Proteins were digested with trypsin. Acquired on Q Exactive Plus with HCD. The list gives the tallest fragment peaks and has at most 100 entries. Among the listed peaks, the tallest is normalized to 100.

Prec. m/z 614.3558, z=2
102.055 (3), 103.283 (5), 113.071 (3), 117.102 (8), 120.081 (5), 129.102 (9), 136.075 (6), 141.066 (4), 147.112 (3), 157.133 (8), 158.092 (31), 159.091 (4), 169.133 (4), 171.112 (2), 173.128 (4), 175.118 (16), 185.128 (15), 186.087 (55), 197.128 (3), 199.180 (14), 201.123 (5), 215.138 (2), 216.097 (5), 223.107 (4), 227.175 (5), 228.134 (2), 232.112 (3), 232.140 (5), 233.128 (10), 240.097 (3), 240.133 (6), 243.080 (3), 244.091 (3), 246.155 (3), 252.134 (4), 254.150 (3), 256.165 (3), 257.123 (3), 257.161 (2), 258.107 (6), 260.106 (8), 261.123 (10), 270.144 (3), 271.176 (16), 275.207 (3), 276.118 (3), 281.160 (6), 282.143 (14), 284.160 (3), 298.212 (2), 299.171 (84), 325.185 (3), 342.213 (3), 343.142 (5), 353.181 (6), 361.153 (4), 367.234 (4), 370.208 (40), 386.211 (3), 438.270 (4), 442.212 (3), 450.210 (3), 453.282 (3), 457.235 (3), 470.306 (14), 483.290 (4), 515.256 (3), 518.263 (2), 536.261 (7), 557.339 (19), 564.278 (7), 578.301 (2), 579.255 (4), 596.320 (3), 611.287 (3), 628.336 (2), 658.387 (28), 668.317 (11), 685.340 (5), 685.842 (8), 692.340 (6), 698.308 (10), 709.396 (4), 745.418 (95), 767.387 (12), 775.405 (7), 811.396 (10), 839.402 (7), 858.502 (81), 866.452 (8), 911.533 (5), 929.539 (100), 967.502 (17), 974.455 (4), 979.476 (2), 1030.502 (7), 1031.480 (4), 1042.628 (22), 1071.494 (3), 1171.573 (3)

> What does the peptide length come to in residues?
12 residues in total.

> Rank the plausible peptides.
NALALSTSPVVR, 0.99

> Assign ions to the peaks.
175.118 [y1], 470.306 [y4], 557.339 [y5], 658.387 [y6], 745.418 [y7], 858.502 [y8], 929.539 [y9], 1042.628 [y10], 186.087 [b2], 299.171 [b3], 370.208 [b4], 483.290 [b5], 257.161 [y2-NH3], 453.282 [y4-NH3], 911.533 [y9-H2O], 281.160 [b3-H2O], 282.143 [b3-NH3], 353.181 [b4-NH3], 158.092 [a2], 271.176 [a3], 342.213 [a4], 157.133 [internal AL-CO], 169.133 [internal PV-CO], 173.128 [internal LS-CO], 185.128 [internal AL], 197.128 [internal PV], 201.123 [internal LS], 256.165 [internal ALA], 258.107 [internal STS-H2O], 276.118 [internal STS], 284.160 [internal SPV], 298.212 [internal LAL]
Likely also present: GVPYISTYDGR/2 at m/z 614.30, with 232.140 [y2], 254.150 [b3], 698.308 [y6], 811.396 [y7], 974.455 [y8]